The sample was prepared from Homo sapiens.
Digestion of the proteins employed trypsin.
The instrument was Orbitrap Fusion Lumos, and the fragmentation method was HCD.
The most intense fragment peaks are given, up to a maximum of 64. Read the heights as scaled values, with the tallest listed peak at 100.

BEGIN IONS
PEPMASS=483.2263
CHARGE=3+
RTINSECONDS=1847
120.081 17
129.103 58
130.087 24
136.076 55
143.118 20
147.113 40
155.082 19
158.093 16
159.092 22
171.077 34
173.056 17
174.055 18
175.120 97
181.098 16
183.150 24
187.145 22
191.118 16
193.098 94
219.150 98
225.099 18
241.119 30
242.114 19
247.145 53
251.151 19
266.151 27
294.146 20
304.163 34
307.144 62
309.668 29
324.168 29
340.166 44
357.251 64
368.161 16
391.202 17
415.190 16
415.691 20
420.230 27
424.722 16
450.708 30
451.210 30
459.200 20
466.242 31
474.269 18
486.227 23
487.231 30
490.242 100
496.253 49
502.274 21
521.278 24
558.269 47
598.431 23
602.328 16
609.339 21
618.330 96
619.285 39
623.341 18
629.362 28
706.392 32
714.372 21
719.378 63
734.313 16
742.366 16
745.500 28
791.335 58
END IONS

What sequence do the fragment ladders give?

The precursor at m/z 483.2263, charge 3+, has a neutral mass of 1446.657 Da.

Beginning at water plus a proton (19.018), read the y ions from the C-terminus:
y1 175.120: +156.102 = R
y2 304.163: +129.043 = E
y3 490.242: +186.079 = W
y4 619.285: +129.043 = E
y5 734.313: +115.028 = D
y6 791.335: +57.022 = G
From the last y ion to the whole peptide (MH+): 656.33 = residues not identified by this step

The b-ion series, read from the N-terminus, with a start of 1.007 (one proton):
b? 324.168: +323.161 = residues not identified by this step
b? 487.231: +163.063 = Y
b? 558.269: +71.038 = A

The complement of y 791.335 lies 99.07 from b 558.269: V

Result: [gap 323.161]YAVGDEWER, incomplete where a mass is shown.

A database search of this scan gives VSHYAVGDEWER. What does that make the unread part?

323.161: VSH, 323.159 by calculation
Calculated mass 1446.653 Da; observed 1446.657 Da.

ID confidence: high, 99%
Peak assignments: Y immonium (136.08); y1-NH3 (158.09); W immonium (159.09); y1 (175.12); y2 (304.16); b3 (324.17); internal YAVG (391.20); internal SHYA (459.20); b4 (487.23); y3 (490.24); b5 (558.27); y4 (619.29); y5 (734.31); y6 (791.34)